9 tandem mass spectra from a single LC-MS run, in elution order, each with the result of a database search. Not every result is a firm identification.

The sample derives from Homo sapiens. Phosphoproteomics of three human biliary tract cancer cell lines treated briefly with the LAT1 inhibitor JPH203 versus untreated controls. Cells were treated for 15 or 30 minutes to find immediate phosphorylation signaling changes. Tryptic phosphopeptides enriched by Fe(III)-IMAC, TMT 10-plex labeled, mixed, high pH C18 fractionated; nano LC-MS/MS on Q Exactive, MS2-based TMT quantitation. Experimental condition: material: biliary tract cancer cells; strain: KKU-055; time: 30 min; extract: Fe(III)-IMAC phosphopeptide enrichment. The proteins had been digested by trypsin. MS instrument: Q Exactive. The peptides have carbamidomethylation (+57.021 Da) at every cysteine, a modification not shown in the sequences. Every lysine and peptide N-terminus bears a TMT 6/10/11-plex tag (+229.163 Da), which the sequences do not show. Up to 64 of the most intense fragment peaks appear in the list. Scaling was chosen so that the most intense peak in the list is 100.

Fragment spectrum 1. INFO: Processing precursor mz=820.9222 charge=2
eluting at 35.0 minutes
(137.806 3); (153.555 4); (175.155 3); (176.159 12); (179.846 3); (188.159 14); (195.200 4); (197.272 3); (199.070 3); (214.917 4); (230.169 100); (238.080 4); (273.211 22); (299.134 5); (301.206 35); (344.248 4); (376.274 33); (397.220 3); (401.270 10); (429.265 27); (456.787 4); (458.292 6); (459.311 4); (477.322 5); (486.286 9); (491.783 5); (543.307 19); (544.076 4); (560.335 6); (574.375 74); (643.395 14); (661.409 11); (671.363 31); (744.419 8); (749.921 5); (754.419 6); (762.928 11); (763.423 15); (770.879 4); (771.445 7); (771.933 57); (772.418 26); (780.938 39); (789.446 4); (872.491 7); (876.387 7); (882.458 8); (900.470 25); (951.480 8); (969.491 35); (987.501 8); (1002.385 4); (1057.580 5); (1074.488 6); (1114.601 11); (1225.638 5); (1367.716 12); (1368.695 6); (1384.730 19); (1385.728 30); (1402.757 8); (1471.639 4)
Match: AQGGQTQS[Phospho]PTK (confidence 0.98)
Fragment annotation:
(137.806 3) "none"; (153.555 4) "none"; (175.155 3) "none"; (176.159 12) "none"; (179.846 3) "none"; (188.159 14) "none"; (195.200 4) "none"; (197.272 3) "none"; (199.070 3) "none"; (214.917 4) "none"; (230.169 100) "intact tag"; (238.080 4) "none"; (273.211 22) "a1"; (299.134 5) "none"; (301.206 35) "b1"; (344.248 4) "none"; (376.274 33) "y1"; (397.220 3) "none"; (401.270 10) "a2"; (429.265 27) "b2"; (456.787 4) "none"; (458.292 6) "a3"; (459.311 4) "y2-H2O"; (477.322 5) "y2"; (486.286 9) "b3"; (491.783 5) "none"; (543.307 19) "b4"; (544.076 4) "none"; (560.335 6) "none"; (574.375 74) "y3"; (643.395 14) "y4-H3PO4"; (661.409 11) "none"; (671.363 31) "b5"; (744.419 8) "a6"; (749.921 5) "none"; (754.419 6) "none"; (762.928 11) "none"; (763.423 15) "none"; (770.879 4) "none"; (771.445 7) "none"; (771.933 57) "prec-H3PO4^2"; (772.418 26) "b6"; (780.938 39) "none"; (789.446 4) "none"; (872.491 7) "none"; (876.387 7) "none"; (882.458 8) "b7-H2O"; (900.470 25) "b7"; (951.480 8) "none"; (969.491 35) "b8-H3PO4"; (987.501 8) "none"; (1002.385 4) "none"; (1057.580 5) "y8-H3PO4"; (1074.488 6) "none"; (1114.601 11) "y9-H3PO4"; (1225.638 5) "none"; (1367.716 12) "none"; (1368.695 6) "none"; (1384.730 19) "none"; (1385.728 30) "none"; (1402.757 8) "none"; (1471.639 4) "none"

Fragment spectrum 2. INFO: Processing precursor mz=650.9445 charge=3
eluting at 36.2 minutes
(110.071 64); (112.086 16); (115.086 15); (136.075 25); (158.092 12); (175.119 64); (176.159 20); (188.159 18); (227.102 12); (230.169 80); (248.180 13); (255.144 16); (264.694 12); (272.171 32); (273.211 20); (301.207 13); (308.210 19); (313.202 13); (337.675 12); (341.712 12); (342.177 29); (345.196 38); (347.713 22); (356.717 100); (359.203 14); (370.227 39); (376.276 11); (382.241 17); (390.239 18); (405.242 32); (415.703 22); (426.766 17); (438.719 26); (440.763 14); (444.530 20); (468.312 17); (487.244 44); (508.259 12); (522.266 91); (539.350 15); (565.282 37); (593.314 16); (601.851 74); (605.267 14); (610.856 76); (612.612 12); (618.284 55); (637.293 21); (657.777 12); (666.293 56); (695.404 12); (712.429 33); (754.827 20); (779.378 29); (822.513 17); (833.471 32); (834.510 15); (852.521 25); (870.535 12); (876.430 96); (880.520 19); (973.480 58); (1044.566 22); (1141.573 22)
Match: DYGHS[Phospho]SSRDDYPSR (confidence 0.55) or DYGHSS[Phospho]SRDDYPSR (confidence 0.25) or DYGHSSS[Phospho]RDDYPSR (confidence 0.20)
The site of the modification is ambiguous.
Fragment annotation (top candidate):
(110.071 64) "imm(H)"; (112.086 16) "imm(R-NH3)"; (115.086 15) "none"; (136.075 25) "imm(Y)"; (158.092 12) "y1-NH3"; (175.119 64) "y1"; (176.159 20) "none"; (188.159 18) "none"; (227.102 12) "none"; (230.169 80) "intact tag"; (248.180 13) "none"; (255.144 16) "none"; (264.694 12) "none"; (272.171 32) "none"; (273.211 20) "none"; (301.207 13) "none"; (308.210 19) "none"; (313.202 13) "none"; (337.675 12) "none"; (341.712 12) "none"; (342.177 29) "y3-NH3"; (345.196 38) "b1"; (347.713 22) "none"; (356.717 100) "none"; (359.203 14) "y3"; (370.227 39) "none"; (376.276 11) "none"; (382.241 17) "none"; (390.239 18) "none"; (405.242 32) "none"; (415.703 22) "none"; (426.766 17) "none"; (438.719 26) "none"; (440.763 14) "none"; (444.530 20) "none"; (468.312 17) "none"; (487.244 44) "none"; (508.259 12) "b2"; (522.266 91) "y4"; (539.350 15) "none"; (565.282 37) "b3"; (593.314 16) "none"; (601.851 74) "none"; (605.267 14) "none"; (610.856 76) "none"; (612.612 12) "none"; (618.284 55) "prec-H3PO4^3"; (637.293 21) "y5"; (657.777 12) "none"; (666.293 56) "b10-H3PO4^2"; (695.404 12) "none"; (712.429 33) "none"; (754.827 20) "y13-H3PO4^2"; (779.378 29) "none"; (822.513 17) "none"; (833.471 32) "none"; (834.510 15) "none"; (852.521 25) "none"; (870.535 12) "none"; (876.430 96) "none"; (880.520 19) "none"; (973.480 58) "none"; (1044.566 22) "none"; (1141.573 22) "none"

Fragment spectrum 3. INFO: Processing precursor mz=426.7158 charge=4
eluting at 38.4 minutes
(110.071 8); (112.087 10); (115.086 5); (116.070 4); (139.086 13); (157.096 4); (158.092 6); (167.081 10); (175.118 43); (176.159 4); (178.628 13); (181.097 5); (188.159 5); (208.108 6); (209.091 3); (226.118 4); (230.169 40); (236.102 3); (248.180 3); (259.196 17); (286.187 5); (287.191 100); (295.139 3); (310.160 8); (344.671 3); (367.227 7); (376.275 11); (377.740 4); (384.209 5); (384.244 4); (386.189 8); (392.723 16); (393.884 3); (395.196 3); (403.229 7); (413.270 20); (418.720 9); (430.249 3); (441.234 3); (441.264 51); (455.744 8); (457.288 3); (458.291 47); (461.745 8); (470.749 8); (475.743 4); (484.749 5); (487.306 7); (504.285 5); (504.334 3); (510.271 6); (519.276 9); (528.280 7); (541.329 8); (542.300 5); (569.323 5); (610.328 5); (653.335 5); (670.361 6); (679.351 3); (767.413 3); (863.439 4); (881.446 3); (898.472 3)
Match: GPGQPSS[Phospho]PQRLDR (confidence 0.75) or GPGQPS[Phospho]SPQRLDR (confidence 0.25)
The site of the modification is ambiguous.
Fragment annotation (top candidate):
(110.071 8) "none"; (112.087 10) "imm(R-NH3)"; (115.086 5) "none"; (116.070 4) "none"; (139.086 13) "none"; (157.096 4) "none"; (158.092 6) "y1-NH3"; (167.081 10) "none"; (175.118 43) "y1"; (176.159 4) "none"; (178.628 13) "none"; (181.097 5) "none"; (188.159 5) "none"; (208.108 6) "none"; (209.091 3) "none"; (226.118 4) "internal-QP"; (230.169 40) "intact tag"; (236.102 3) "none"; (248.180 3) "none"; (259.196 17) "a1"; (286.187 5) "none"; (287.191 100) "b1"; (295.139 3) "none"; (310.160 8) "none"; (344.671 3) "none"; (367.227 7) "none"; (376.275 11) "none"; (377.740 4) "none"; (384.209 5) "y6-NH3^2"; (384.244 4) "b2"; (386.189 8) "none"; (392.723 16) "y6^2"; (393.884 3) "none"; (395.196 3) "none"; (403.229 7) "y3"; (413.270 20) "a3"; (418.720 9) "none"; (430.249 3) "none"; (441.234 3) "none"; (441.264 51) "b3"; (455.744 8) "none"; (457.288 3) "none"; (458.291 47) "none"; (461.745 8) "none"; (470.749 8) "y8-H3PO4^2"; (475.743 4) "none"; (484.749 5) "none"; (487.306 7) "none"; (504.285 5) "none"; (504.334 3) "none"; (510.271 6) "none"; (519.276 9) "y9-H3PO4^2"; (528.280 7) "none"; (541.329 8) "a4"; (542.300 5) "y4-NH3"; (569.323 5) "b4"; (610.328 5) "internal-PQRLD"; (653.335 5) "none"; (670.361 6) "y5-NH3"; (679.351 3) "none"; (767.413 3) "y6-NH3"; (863.439 4) "none"; (881.446 3) "none"; (898.472 3) "none"

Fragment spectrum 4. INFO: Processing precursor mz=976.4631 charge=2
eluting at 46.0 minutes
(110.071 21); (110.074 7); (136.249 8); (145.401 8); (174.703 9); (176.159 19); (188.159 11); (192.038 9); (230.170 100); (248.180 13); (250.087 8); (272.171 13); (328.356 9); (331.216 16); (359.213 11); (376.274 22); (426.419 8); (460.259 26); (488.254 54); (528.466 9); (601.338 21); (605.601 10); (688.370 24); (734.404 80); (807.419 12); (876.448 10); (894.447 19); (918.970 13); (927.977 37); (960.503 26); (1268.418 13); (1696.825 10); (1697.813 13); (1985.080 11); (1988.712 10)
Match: EELSHS[Phospho]PEPCTK (confidence 0.99)
Fragment annotation:
(110.071 21) "imm(H)"; (110.074 7) "none"; (136.249 8) "none"; (145.401 8) "none"; (174.703 9) "none"; (176.159 19) "none"; (188.159 11) "none"; (192.038 9) "none"; (230.170 100) "intact tag"; (248.180 13) "none"; (250.087 8) "none"; (272.171 13) "none"; (328.356 9) "none"; (331.216 16) "a1"; (359.213 11) "b1"; (376.274 22) "y1"; (426.419 8) "none"; (460.259 26) "a2"; (488.254 54) "b2"; (528.466 9) "none"; (601.338 21) "b3"; (605.601 10) "none"; (688.370 24) "b4"; (734.404 80) "y4"; (807.419 12) "b5-H2O"; (876.448 10) "none"; (894.447 19) "b6-H3PO4"; (918.970 13) "none"; (927.977 37) "none"; (960.503 26) "y6"; (1268.418 13) "none"; (1696.825 10) "none"; (1697.813 13) "none"; (1985.080 11) "none"; (1988.712 10) "none"

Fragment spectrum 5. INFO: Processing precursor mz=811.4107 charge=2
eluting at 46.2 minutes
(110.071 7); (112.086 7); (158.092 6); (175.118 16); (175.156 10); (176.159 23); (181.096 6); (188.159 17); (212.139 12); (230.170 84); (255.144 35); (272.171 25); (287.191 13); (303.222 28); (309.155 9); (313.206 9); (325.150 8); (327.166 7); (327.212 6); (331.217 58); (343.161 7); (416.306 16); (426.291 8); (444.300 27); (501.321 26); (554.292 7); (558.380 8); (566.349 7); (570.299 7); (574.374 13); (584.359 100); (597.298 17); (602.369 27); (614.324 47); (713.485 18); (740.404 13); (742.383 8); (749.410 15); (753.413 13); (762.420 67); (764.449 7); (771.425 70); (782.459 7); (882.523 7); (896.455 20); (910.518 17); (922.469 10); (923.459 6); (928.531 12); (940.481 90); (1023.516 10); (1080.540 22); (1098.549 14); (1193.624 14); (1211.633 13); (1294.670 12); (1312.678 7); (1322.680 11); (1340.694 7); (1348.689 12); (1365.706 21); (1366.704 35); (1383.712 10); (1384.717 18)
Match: TLGT[Phospho]PTQPGSTPR (confidence 0.95)
Fragment annotation:
(110.071 7) "none"; (112.086 7) "imm(R-NH3)"; (158.092 6) "y1-NH3"; (175.118 16) "y1"; (175.156 10) "none"; (176.159 23) "none"; (181.096 6) "none"; (188.159 17) "none"; (212.139 12) "none"; (230.170 84) "intact tag"; (255.144 35) "y2-NH3"; (272.171 25) "y2"; (287.191 13) "none"; (303.222 28) "a1"; (309.155 9) "internal-PTQ-H2O"; (313.206 9) "none"; (325.150 8) "none"; (327.166 7) "internal-PTQ"; (327.212 6) "none"; (331.217 58) "b1"; (343.161 7) "internal-PGST"; (416.306 16) "a2"; (426.291 8) "b2-H2O"; (444.300 27) "b2"; (501.321 26) "b3"; (554.292 7) "none"; (558.380 8) "none"; (566.349 7) "none"; (570.299 7) "none"; (574.374 13) "none"; (584.359 100) "b4-H3PO4"; (597.298 17) "y6-NH3"; (602.369 27) "none"; (614.324 47) "y6"; (713.485 18) "none"; (740.404 13) "none"; (742.383 8) "y7"; (749.410 15) "none"; (753.413 13) "none"; (762.420 67) "prec-H3PO4^2"; (764.449 7) "none"; (771.425 70) "none"; (782.459 7) "b6-H3PO4"; (882.523 7) "none"; (896.455 20) "none"; (910.518 17) "b7-H3PO4"; (922.469 10) "y9-H2O"; (923.459 6) "y9-NH3"; (928.531 12) "none"; (940.481 90) "y9"; (1023.516 10) "y10-H3PO4"; (1080.540 22) "y11-H3PO4"; (1098.549 14) "none"; (1193.624 14) "y12-H3PO4"; (1211.633 13) "none"; (1294.670 12) "none"; (1312.678 7) "none"; (1322.680 11) "none"; (1340.694 7) "none"; (1348.689 12) "none"; (1365.706 21) "none"; (1366.704 35) "none"; (1383.712 10) "none"; (1384.717 18) "none"

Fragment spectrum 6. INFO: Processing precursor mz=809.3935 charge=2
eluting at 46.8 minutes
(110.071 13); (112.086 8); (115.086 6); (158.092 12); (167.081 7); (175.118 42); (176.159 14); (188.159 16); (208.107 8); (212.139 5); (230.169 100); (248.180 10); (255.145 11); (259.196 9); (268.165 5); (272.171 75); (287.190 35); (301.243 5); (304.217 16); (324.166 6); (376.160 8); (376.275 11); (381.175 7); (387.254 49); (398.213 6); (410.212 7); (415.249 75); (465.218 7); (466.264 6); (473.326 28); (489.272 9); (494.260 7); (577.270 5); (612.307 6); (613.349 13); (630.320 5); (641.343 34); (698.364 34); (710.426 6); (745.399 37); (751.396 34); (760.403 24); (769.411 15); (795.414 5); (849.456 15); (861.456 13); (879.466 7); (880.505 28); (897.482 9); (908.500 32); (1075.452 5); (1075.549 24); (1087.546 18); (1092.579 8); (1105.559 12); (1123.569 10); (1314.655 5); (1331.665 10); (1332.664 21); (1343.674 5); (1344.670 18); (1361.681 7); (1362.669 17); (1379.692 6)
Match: GQPEGPLPSSS[Phospho]PR (confidence 0.90) or GQPEGPLPSS[Phospho]SPR (confidence 0.05)
The site of the modification is ambiguous.
Fragment annotation (top candidate):
(110.071 13) "none"; (112.086 8) "imm(R-NH3)"; (115.086 6) "none"; (158.092 12) "y1-NH3"; (167.081 7) "none"; (175.118 42) "y1"; (176.159 14) "none"; (188.159 16) "none"; (208.107 8) "none"; (212.139 5) "none"; (230.169 100) "intact tag"; (248.180 10) "none"; (255.145 11) "y2-NH3"; (259.196 9) "a1"; (268.165 5) "internal-GPL"; (272.171 75) "y2"; (287.190 35) "b1"; (301.243 5) "none"; (304.217 16) "none"; (324.166 6) "none"; (376.160 8) "none"; (376.275 11) "none"; (381.175 7) "internal-PEGP"; (387.254 49) "a2"; (398.213 6) "none"; (410.212 7) "none"; (415.249 75) "b2"; (465.218 7) "none"; (466.264 6) "none"; (473.326 28) "none"; (489.272 9) "none"; (494.260 7) "internal-PEGPL"; (577.270 5) "none"; (612.307 6) "y6-H3PO4"; (613.349 13) "a4"; (630.320 5) "none"; (641.343 34) "b4"; (698.364 34) "b5"; (710.426 6) "none"; (745.399 37) "none"; (751.396 34) "none"; (760.403 24) "prec-H3PO4^2"; (769.411 15) "none"; (795.414 5) "b6"; (849.456 15) "none"; (861.456 13) "none"; (879.466 7) "y9-H3PO4"; (880.505 28) "a7"; (897.482 9) "none"; (908.500 32) "b7"; (1075.452 5) "none"; (1075.549 24) "b9-NH3"; (1087.546 18) "none"; (1092.579 8) "b9"; (1105.559 12) "y11-H3PO4"; (1123.569 10) "none"; (1314.655 5) "none"; (1331.665 10) "none"; (1332.664 21) "none"; (1343.674 5) "none"; (1344.670 18) "none"; (1361.681 7) "none"; (1362.669 17) "none"; (1379.692 6) "none"

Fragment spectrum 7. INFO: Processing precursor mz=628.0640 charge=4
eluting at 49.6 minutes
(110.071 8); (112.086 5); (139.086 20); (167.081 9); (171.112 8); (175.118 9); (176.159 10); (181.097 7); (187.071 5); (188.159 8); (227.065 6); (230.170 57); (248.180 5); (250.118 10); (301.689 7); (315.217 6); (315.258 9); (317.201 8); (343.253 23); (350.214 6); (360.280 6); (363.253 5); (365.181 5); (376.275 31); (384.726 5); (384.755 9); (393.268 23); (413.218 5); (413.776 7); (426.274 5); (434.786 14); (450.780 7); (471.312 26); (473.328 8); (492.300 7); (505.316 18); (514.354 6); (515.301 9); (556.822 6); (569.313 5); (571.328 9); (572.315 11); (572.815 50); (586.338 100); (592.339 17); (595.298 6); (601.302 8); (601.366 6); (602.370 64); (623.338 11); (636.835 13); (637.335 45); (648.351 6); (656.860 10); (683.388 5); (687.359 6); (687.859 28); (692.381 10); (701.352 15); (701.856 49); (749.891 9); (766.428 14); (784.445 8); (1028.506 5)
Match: IQDPTEDAEAEDT[Phospho]PRKR (confidence 0.99)
Fragment annotation:
(110.071 8) "none"; (112.086 5) "imm(R-NH3)"; (139.086 20) "none"; (167.081 9) "none"; (171.112 8) "none"; (175.118 9) "y1"; (176.159 10) "none"; (181.097 7) "none"; (187.071 5) "none"; (188.159 8) "none"; (227.065 6) "none"; (230.170 57) "intact tag"; (248.180 5) "none"; (250.118 10) "none"; (301.689 7) "none"; (315.217 6) "none"; (315.258 9) "a1"; (317.201 8) "none"; (343.253 23) "b1"; (350.214 6) "none"; (360.280 6) "none"; (363.253 5) "none"; (365.181 5) "none"; (376.275 31) "none"; (384.726 5) "none"; (384.755 9) "y4-NH3^2"; (393.268 23) "y4^2"; (413.218 5) "none"; (413.776 7) "none"; (426.274 5) "none"; (434.786 14) "y5-H3PO4^2"; (450.780 7) "none"; (471.312 26) "b2"; (473.328 8) "none"; (492.300 7) "y6-H3PO4^2"; (505.316 18) "none"; (514.354 6) "none"; (515.301 9) "none"; (556.822 6) "y7-H3PO4^2"; (569.313 5) "b3-NH3"; (571.328 9) "none"; (572.315 11) "none"; (572.815 50) "none"; (586.338 100) "b3"; (592.339 17) "y8-H3PO4^2"; (595.298 6) "none"; (601.302 8) "none"; (601.366 6) "none"; (602.370 64) "none"; (623.338 11) "none"; (636.835 13) "none"; (637.335 45) "none"; (648.351 6) "none"; (656.860 10) "y9-H3PO4^2"; (683.388 5) "b4"; (687.359 6) "none"; (687.859 28) "none"; (692.381 10) "y10-H3PO4^2"; (701.352 15) "none"; (701.856 49) "none"; (749.891 9) "y11-H3PO4^2"; (766.428 14) "b5-H2O"; (784.445 8) "b5"; (1028.506 5) "b7"

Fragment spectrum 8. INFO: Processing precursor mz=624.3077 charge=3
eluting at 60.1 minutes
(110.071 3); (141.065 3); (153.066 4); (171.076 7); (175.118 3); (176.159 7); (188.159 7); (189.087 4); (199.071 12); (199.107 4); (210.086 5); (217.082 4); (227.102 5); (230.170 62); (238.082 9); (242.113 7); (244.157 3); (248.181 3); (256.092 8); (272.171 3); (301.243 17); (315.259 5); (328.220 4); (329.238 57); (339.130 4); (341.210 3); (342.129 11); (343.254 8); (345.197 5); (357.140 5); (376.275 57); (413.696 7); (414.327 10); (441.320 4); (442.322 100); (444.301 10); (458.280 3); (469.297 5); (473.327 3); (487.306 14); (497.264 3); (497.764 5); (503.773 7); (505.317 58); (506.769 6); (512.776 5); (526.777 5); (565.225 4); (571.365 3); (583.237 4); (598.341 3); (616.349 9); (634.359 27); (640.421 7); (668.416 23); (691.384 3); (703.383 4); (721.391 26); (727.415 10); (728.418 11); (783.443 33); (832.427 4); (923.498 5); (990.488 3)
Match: VIPEDAS[Phospho]ESEEK (confidence 0.99)
Fragment annotation:
(110.071 3) "none"; (141.065 3) "none"; (153.066 4) "none"; (171.076 7) "none"; (175.118 3) "none"; (176.159 7) "none"; (188.159 7) "none"; (189.087 4) "internal-ES-CO"; (199.071 12) "internal-ES-H2O"; (199.107 4) "internal-PE-CO"; (210.086 5) "none"; (217.082 4) "internal-ES"; (227.102 5) "internal-PE"; (230.170 62) "intact tag"; (238.082 9) "none"; (242.113 7) "none"; (244.157 3) "y2-H2O^2"; (248.181 3) "none"; (256.092 8) "none"; (272.171 3) "none"; (301.243 17) "a1"; (315.259 5) "none"; (328.220 4) "none"; (329.238 57) "b1"; (339.130 4) "none"; (341.210 3) "none"; (342.129 11) "internal-PED"; (343.254 8) "none"; (345.197 5) "none"; (357.140 5) "none"; (376.275 57) "y1"; (413.696 7) "none"; (414.327 10) "a2"; (441.320 4) "none"; (442.322 100) "b2"; (444.301 10) "none"; (458.280 3) "none"; (469.297 5) "none"; (473.327 3) "none"; (487.306 14) "y2-H2O"; (497.264 3) "none"; (497.764 5) "none"; (503.773 7) "none"; (505.317 58) "y2"; (506.769 6) "none"; (512.776 5) "none"; (526.777 5) "none"; (565.225 4) "none"; (571.365 3) "none"; (583.237 4) "none"; (598.341 3) "none"; (616.349 9) "y3-H2O"; (634.359 27) "y3"; (640.421 7) "a4"; (668.416 23) "b4"; (691.384 3) "none"; (703.383 4) "y4-H2O"; (721.391 26) "y4"; (727.415 10) "none"; (728.418 11) "none"; (783.443 33) "b5"; (832.427 4) "y5-H2O"; (923.498 5) "b7-H3PO4"; (990.488 3) "y7-H3PO4"

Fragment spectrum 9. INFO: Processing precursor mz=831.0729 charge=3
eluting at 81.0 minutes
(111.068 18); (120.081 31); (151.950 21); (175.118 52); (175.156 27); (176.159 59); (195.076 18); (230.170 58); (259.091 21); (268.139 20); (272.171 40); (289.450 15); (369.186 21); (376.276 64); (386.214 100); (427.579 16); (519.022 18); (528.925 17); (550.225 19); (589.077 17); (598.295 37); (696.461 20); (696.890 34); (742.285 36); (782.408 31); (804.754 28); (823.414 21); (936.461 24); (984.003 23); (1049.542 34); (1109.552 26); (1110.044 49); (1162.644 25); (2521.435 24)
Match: S[Phospho]ESEVEEAAAIIAQRPDNPR (confidence 0.65) or SES[Phospho]EVEEAAAIIAQRPDNPR (confidence 0.25)
The site of the modification is ambiguous.
Fragment annotation (top candidate):
(111.068 18) "none"; (120.081 31) "none"; (151.950 21) "none"; (175.118 52) "y1"; (175.156 27) "none"; (176.159 59) "none"; (195.076 18) "none"; (230.170 58) "intact tag"; (259.091 21) "internal-EE"; (268.139 20) "none"; (272.171 40) "y2"; (289.450 15) "none"; (369.186 21) "y3-NH3"; (376.276 64) "none"; (386.214 100) "y3"; (427.579 16) "none"; (519.022 18) "none"; (528.925 17) "none"; (550.225 19) "none"; (589.077 17) "none"; (598.295 37) "y5"; (696.461 20) "none"; (696.890 34) "y13^2"; (742.285 36) "b4"; (782.408 31) "none"; (804.754 28) "none"; (823.414 21) "none"; (936.461 24) "y8-NH3"; (984.003 23) "none"; (1049.542 34) "y9-NH3"; (1109.552 26) "none"; (1110.044 49) "none"; (1162.644 25) "none"; (2521.435 24) "none"